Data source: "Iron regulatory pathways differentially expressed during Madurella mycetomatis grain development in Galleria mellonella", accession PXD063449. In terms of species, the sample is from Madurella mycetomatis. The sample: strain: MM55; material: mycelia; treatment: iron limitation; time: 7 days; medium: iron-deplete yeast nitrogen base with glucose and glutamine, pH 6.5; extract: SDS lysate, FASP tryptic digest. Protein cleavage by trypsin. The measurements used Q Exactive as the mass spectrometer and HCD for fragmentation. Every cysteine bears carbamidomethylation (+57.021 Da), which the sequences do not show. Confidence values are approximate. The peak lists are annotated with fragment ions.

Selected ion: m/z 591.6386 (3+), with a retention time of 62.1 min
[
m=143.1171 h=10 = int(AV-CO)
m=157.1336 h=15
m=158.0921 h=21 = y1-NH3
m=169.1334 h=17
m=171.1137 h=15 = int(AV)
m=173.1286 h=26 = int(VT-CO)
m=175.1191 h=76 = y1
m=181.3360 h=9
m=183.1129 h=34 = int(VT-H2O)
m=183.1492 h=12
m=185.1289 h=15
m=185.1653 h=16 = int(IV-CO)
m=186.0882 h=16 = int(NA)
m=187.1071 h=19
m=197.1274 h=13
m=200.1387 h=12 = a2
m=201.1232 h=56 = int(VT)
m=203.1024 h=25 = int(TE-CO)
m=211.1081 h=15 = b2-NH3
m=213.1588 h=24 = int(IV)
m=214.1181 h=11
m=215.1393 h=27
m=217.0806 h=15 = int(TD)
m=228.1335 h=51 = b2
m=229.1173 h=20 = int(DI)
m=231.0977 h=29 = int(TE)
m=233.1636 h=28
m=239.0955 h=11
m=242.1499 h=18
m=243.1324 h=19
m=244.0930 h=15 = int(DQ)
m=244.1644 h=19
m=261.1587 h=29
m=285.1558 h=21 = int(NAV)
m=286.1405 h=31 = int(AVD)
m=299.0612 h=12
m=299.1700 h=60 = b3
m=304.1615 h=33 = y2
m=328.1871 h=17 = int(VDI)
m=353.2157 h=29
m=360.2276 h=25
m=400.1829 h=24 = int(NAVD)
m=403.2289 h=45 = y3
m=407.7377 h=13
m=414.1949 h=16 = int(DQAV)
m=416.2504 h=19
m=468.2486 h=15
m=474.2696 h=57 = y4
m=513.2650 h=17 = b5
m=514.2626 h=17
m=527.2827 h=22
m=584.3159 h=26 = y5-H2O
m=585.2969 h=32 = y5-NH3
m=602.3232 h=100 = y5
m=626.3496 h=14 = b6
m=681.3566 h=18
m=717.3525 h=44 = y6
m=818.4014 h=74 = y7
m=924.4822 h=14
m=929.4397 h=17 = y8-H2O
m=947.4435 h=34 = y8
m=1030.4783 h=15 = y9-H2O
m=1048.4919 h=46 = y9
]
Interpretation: LNAVDIVTETDQAVER
P(correct): 99%
Modified residues: none
Elemental formula: C74H125N21O29
Calculated monoisotopic mass: 1771.8952 Da
Precursor error: -0.7 ppm
Bonds covered: 13 of 15
Protein: Inositol-1-monophosphatase (MMYC01_206251, A0A175VXN4)
Protein positions: 38-53
Residues whose order the peaks leave open: L1-N2, V4-D5